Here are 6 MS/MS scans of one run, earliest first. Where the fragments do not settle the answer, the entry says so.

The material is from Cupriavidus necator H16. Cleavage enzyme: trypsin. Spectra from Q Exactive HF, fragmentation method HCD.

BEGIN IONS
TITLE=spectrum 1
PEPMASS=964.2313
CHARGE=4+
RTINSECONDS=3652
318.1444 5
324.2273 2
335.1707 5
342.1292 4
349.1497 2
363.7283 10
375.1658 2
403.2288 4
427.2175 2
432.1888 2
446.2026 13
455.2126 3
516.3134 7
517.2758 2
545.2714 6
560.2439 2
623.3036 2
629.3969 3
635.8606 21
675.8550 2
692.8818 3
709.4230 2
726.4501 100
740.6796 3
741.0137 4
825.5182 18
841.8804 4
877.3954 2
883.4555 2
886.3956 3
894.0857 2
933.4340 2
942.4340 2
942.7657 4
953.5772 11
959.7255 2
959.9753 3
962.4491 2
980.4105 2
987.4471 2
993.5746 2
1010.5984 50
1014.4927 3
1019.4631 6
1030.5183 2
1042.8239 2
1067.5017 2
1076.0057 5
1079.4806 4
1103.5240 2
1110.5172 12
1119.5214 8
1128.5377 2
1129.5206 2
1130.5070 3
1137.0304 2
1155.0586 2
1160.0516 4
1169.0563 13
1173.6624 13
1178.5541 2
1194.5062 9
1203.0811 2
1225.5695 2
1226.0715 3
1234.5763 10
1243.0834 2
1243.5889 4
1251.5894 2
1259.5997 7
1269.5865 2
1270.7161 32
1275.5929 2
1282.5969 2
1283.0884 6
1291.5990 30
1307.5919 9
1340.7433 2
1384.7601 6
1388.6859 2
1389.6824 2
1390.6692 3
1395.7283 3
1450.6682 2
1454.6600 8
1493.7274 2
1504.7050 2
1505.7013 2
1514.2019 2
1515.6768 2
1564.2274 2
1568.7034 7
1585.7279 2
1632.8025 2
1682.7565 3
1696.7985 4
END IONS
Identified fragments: y3 = 403.23, y4 = 516.31, y5 = 629.40, y6 = 726.45, y6^2 = 363.73, y7 = 825.52, y8 = 953.58, y9 = 1010.60, y10 = 1173.66, y11 = 1270.72, y11^2 = 635.86, y12 = 1384.76, y12^2 = 692.88, b8 = 980.41, b9 = 1079.48, b10 = 1194.51, b11 = 1307.59, b12 = 1454.66, b13 = 1568.70, b14 = 1696.80, b17^2 = 1019.46, b18^2 = 1076.01, b19^2 = 1119.52, b20^2 = 1169.06, b21^2 = 1234.58, b22^2 = 1291.60, b26^2 = 1514.20, b27^3 = 1042.82, y6-NH3 = 709.42, y9-NH3 = 993.57, b10-CH4SO = 1130.51, b11-CH4SO = 1243.59, b12-CH4SO = 1390.67, b13-CH4SO = 1504.71, b14-CH4SO = 1632.80, b18-NH3^2 = 1067.50, b19-H2O^2 = 1110.52, b20-H2O^2 = 1160.05, b21-H2O^2 = 1225.57, b21-NH3^2 = 1226.07, b22-H2O^2 = 1282.60, b22-NH3^2 = 1283.09, int. PYG = 318.14, int. PIL = 324.23, int. PED = 342.13, int. YGQ = 349.15, int. NPY = 375.17, int. SVMN = 432.19, int. PYGQ = 446.20, int. PEDI = 455.21, int. PYGQV = 545.27, b13-CH4SO isotope = 1505.70
Peptide: GM[+15.9949]DFEIRDVDLFNKPEDISVMNPYGQVPILVER at M+2
Posterior probability: 99%
Bonds covered: 21 of 32; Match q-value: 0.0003; Neutral mass: 3852.896 Da (M+2 peak)

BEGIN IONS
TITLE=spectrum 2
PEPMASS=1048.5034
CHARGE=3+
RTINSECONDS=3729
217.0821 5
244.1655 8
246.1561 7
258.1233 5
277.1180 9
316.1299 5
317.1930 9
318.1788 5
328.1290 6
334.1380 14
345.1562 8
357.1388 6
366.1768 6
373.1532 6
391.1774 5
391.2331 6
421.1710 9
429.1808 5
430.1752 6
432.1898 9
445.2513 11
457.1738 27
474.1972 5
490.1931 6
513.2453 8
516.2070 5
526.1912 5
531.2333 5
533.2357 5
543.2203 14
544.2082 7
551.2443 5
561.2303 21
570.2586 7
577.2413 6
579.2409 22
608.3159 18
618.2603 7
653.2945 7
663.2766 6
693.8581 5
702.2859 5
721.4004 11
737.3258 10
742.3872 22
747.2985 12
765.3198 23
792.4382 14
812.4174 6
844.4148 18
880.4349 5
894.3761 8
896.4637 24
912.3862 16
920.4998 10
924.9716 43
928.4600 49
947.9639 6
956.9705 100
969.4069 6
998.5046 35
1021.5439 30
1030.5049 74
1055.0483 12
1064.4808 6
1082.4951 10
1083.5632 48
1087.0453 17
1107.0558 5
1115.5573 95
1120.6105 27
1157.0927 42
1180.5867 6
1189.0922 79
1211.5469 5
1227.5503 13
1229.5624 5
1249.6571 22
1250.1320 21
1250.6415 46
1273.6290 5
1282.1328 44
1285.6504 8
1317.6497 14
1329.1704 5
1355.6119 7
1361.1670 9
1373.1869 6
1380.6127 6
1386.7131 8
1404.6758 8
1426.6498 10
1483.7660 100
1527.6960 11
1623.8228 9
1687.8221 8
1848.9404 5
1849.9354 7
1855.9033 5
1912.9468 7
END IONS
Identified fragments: y2 = 246.16, y3 = 317.19, y4 = 445.25, y5 = 608.32, y6 = 721.40, y7 = 792.44, y8 = 920.50, y9 = 1021.54, y10 = 1120.61, y11 = 1249.66, y12 = 1386.71, y12^2 = 693.86, y13 = 1483.77, y13^2 = 742.39, y15 = 1687.82, y15^2 = 844.41, y17 = 1855.90, y17^2 = 928.46, y18 = 1912.95, y18^2 = 956.97, y19^2 = 1030.50, y20^2 = 1087.05, y21^2 = 1115.56, y22^2 = 1189.09, y23^2 = 1282.13, y24^2 = 1317.65, y25^2 = 1361.17, y26^2 = 1404.68, b3 = 334.14, b4 = 421.17, b6 = 579.24, b7 = 765.32, b8 = 912.39, b9 = 969.41, b10 = 1082.50, b11 = 1229.56, y15-CH4SO = 1623.82, y15-CH4SO^2 = 812.42, y17-CH4SO^2 = 896.46, y18-CH4SO = 1848.94, y18-CH4SO^2 = 924.97, y18-H2O^2 = 947.96, y19-CH4SO^2 = 998.50, y20-CH4SO^2 = 1055.05, y21-CH4SO^2 = 1083.56, y22-CH4SO^2 = 1157.09, y22-NH3^2 = 1180.59, y23-CH4SO^2 = 1250.13, y23-NH3^2 = 1273.63, y24-CH4SO^2 = 1285.65, y25-CH4SO^2 = 1329.17, b3-H2O = 316.13, b5-H2O = 490.19, b6-H2O = 561.23, b8-H2O = 894.38, b10-H2O = 1064.48, b11-H2O = 1211.55, a6 = 551.24, a7 = 737.33, int. ES = 217.08, int. AW = 258.12, int. FE = 277.12, int. FGL = 318.18, int. SAW = 345.16, int. HEV = 366.18, int. PAGM[+15.9949] = 373.15, int. WFG = 391.18, int. SSAW = 432.19, y23-CH4SO^2 isotope = 1250.64, y18-CH4SO isotope = 1849.94
Peptide: GFESSAWFGLFGPAGM[+15.9949]PHEVTQALYQAAR at M+2
Posterior probability: 99%
Bonds covered: 23 of 28; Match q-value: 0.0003; Neutral mass: 3142.488 Da (M+2 peak)

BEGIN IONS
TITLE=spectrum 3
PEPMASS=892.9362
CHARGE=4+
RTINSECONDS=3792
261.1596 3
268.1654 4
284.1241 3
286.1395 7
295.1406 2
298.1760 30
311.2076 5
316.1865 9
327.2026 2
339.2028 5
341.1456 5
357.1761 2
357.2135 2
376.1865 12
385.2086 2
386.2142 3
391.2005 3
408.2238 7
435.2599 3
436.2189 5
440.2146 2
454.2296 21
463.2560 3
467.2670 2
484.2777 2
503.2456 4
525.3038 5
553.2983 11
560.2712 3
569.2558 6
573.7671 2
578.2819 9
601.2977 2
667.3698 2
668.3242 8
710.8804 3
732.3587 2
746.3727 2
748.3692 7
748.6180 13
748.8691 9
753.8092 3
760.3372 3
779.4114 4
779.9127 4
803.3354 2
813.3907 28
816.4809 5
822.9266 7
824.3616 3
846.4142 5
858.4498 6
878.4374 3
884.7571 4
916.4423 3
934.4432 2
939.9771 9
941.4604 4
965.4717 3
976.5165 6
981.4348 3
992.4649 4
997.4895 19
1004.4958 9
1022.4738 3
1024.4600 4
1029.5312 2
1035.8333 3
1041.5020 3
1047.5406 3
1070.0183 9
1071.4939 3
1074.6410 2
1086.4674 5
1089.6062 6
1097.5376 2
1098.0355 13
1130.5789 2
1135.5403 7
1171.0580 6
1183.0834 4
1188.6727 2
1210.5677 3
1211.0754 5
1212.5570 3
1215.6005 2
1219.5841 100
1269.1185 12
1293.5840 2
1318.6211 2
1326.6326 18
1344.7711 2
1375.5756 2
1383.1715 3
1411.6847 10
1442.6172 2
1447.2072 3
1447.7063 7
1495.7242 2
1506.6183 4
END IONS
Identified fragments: y8^2 = 467.27, y12^2 = 667.37, y13^2 = 710.88, y14^2 = 779.41, y15^2 = 822.93, y16^2 = 858.45, y17^2 = 939.98, y18^2 = 1004.50, y19^2 = 1070.02, y20^2 = 1135.54, y21^2 = 1171.06, y22^2 = 1219.58, y22^3 = 813.39, y23^2 = 1269.12, y23^3 = 846.41, y24^2 = 1326.63, y24^3 = 884.76, y25^2 = 1383.17, y26^2 = 1411.68, y26^3 = 941.46, y27^2 = 1447.21, y28^2 = 1495.72, y28^3 = 997.49, y29^3 = 1035.83, b3 = 316.19, b4 = 463.26, b5 = 578.28, b7 = 746.37, b11 = 1130.58, y22-H2O^2 = 1210.57, y22-NH3^2 = 1211.08, b3-H2O = 298.18, b5-H2O = 560.27, a4 = 435.26, int. LF = 261.16, int. VPA = 268.17, int. DPA = 284.12, int. GLD = 286.14, int. PAGL = 339.20, int. DPAG = 341.15, int. AGLD = 357.18, int. LFD = 376.19, int. GLDV = 385.21, int. PAGLD = 454.23, int. PAGLDV = 553.30, y14^2 isotope = 779.91, y27^2 isotope = 1447.71
Peptide: TTLFDPAGLDVPAMMEYASHSGTIEGFRGEVLR at M+1
Posterior probability: 99%
Bonds covered: 20 of 32; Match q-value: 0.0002; Neutral mass: 3567.716 Da (M+1 peak)

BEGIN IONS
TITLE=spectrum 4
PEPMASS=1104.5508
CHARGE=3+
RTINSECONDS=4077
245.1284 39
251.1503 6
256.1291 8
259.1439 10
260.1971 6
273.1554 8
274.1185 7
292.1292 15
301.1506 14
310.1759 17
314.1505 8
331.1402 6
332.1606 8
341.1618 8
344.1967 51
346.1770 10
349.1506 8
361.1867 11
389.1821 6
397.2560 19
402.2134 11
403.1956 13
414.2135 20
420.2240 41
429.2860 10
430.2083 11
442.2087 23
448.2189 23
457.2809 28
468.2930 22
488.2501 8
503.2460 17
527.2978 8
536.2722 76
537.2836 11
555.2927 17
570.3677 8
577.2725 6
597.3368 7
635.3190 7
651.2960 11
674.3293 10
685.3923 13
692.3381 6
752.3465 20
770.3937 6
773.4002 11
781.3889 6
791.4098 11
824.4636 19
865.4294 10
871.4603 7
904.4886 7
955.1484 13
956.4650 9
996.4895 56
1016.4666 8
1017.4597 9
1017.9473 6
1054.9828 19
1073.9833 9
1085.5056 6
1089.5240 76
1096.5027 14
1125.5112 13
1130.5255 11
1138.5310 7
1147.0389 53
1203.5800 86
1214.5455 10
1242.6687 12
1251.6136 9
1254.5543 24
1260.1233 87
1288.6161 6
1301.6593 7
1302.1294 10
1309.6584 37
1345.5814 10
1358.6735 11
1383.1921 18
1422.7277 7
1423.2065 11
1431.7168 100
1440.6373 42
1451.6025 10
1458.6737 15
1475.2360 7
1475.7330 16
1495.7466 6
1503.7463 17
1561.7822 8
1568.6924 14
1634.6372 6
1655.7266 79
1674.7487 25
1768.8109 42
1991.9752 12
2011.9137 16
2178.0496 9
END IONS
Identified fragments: y2 = 260.20, y3 = 397.26, y4 = 468.29, y5 = 597.34, y7 = 824.46, y10 = 1242.67, y13 = 1561.78, y13^2 = 781.39, y16 = 1991.98, y16^2 = 996.49, y18 = 2178.05, y18^2 = 1089.52, y19^2 = 1147.04, y20^2 = 1203.58, y21^2 = 1260.12, y22^2 = 1309.66, y23^2 = 1383.19, y24^2 = 1431.72, y25^2 = 1475.24, y26^2 = 1503.75, b4 = 361.19, b5 = 448.22, b7 = 692.34, b8 = 791.41, b9 = 904.49, y14-H2O^2 = 865.43, y19-NH3^2 = 1138.53, y21-NH3^2 = 1251.61, y24-NH3^2 = 1423.21, b5-H2O = 430.21, b7-H2O = 674.33, b8-H2O = 773.40, a5 = 420.22, int. PF = 245.13, int. HL = 251.15, int. FGS-H2O = 274.12, int. FGS = 292.13, int. SPF-H2O = 314.15, int. SPF = 332.16, int. PFV = 344.20, int. FGSP = 389.18, int. PFVI = 457.28, int. PFVII = 570.37, int. PFVIID = 685.39, y25^2 isotope = 1475.73
Peptide: GVFGSPFVIIDGEPFWGFDRFDQVEAHLK at M+2
Posterior probability: 99%
Bonds covered: 17 of 28; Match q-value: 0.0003; Neutral mass: 3310.631 Da (M+2 peak)

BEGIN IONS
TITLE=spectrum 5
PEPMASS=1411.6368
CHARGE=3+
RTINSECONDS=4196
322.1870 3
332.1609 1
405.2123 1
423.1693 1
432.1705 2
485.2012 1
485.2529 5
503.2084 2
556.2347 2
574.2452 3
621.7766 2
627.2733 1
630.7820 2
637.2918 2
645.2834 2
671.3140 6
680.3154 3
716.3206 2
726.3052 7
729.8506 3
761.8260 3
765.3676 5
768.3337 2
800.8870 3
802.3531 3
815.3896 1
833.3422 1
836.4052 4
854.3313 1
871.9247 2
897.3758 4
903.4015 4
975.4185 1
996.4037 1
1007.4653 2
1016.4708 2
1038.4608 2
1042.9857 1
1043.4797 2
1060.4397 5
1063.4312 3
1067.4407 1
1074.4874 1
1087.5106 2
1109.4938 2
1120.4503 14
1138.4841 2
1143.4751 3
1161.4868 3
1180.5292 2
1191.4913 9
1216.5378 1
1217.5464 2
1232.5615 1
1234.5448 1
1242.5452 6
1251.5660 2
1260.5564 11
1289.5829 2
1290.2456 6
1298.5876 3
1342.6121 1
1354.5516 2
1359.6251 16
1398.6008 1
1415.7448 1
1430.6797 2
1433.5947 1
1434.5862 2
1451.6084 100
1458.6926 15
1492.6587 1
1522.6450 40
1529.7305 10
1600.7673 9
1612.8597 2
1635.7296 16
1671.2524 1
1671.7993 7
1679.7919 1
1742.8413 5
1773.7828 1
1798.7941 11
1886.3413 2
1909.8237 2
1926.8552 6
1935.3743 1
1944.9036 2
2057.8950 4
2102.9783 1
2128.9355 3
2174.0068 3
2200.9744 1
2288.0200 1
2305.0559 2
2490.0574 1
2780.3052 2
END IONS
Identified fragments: y2 = 322.19, y3 = 485.25, y5 = 671.31, y6 = 802.35, y7 = 903.40, y8 = 1063.43, y9 = 1120.45, y10 = 1191.49, y11 = 1354.55, y12 = 1451.61, y12^2 = 726.31, y13 = 1522.65, y13^2 = 761.83, y14 = 1635.73, y15 = 1798.79, y16 = 1926.86, y17 = 2057.90, y18 = 2128.94, b6 = 637.29, b7 = 768.33, b8 = 897.38, b9 = 1060.44, b10 = 1161.49, b11 = 1260.56, b11^2 = 630.78, b12 = 1359.63, b12^2 = 680.32, b13 = 1458.69, b13^2 = 729.85, b14 = 1529.73, b14^2 = 765.37, b15 = 1600.77, b15^2 = 800.89, b16 = 1671.80, b16^2 = 836.41, b17 = 1742.84, b17^2 = 871.92, b19 = 1944.90, b20^2 = 1016.47, b21 = 2102.98, b22 = 2174.01, b22^2 = 1087.51, b23 = 2305.06, b25^2 = 1298.59, b27 = 2780.31, y12-H2O = 1433.59, y12-NH3 = 1434.59, y16-NH3 = 1909.82, b10-H2O = 1143.48, b11-H2O = 1242.55, b11-H2O^2 = 621.78, b20-H2O^2 = 1007.47, b21-H2O^2 = 1042.99, b25-H2O^2 = 1289.58, a11 = 1232.56, int. APY = 332.16, int. QYL = 405.21, int. MQY = 423.17, b21-H2O^2 isotope = 1043.48
Peptide: LEEHGAMEYTVVVAAAASDSAAMQYLAPYAGC[+57.0215]TMGEYFR at M+2
Posterior probability: 99%
Bonds covered: 30 of 38; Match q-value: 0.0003; Neutral mass: 4231.889 Da (M+2 peak)

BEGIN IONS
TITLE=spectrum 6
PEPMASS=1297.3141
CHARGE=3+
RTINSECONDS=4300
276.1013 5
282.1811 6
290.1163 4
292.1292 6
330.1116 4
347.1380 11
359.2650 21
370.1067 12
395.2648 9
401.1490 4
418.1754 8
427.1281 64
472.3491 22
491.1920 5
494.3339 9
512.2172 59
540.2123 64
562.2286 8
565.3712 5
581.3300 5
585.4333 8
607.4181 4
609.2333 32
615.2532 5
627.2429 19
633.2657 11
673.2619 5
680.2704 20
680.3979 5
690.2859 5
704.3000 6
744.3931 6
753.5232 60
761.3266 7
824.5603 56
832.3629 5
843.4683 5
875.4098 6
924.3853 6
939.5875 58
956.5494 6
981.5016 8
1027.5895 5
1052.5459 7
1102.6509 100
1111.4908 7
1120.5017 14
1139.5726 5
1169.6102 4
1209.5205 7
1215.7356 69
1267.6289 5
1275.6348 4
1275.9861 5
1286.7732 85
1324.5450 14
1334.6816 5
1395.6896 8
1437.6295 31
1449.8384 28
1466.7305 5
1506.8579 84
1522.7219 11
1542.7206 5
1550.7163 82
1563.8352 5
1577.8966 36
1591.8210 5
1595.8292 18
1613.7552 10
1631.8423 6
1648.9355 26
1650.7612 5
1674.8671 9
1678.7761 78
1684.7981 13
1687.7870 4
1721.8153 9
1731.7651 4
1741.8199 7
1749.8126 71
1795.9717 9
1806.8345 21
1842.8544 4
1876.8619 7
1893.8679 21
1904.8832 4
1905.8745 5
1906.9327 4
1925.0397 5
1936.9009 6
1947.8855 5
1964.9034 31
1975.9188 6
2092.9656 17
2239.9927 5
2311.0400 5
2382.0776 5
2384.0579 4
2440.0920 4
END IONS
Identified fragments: y3 = 359.27, y4 = 472.35, y5 = 585.43, y7 = 753.52, y8 = 824.56, y9 = 939.59, y10 = 1102.65, y11 = 1215.74, y12 = 1286.77, y13 = 1449.84, y14 = 1506.86, y15 = 1577.90, y16 = 1648.94, b11-NH3 = 1209.52, b12-NH3 = 1324.55, b13-NH3 = 1437.63, b14-NH3 = 1550.72, b15-NH3 = 1678.78, b16-NH3 = 1749.81, b16-NH3^2 = 875.41, b17-NH3 = 1806.83, b18-NH3 = 1893.87, b19-NH3 = 1964.90, b20-H2O = 2092.97, int. PAL = 282.18, int. AGY = 292.13, int. PALL = 395.26, int. PALLV = 494.33, int. PALLVL = 607.42
Peptide: C[+57.0215]PEGISAPEERDLLQAGSAQ[+0.9840]MAAGYALYDAPALLVLK
Posterior probability: 50%
Alternative assignments: C[+57.0215]PEGISAPEERDLLQ[+0.9840]AGSAQMAAGYALYDAPALLVLK, 20%; C[+57.0215]PEGISAPEERDLLQAGSAQMAAGYALYDAPALLVLK at M+1, 15%
Neutral mass: 3888.920 Da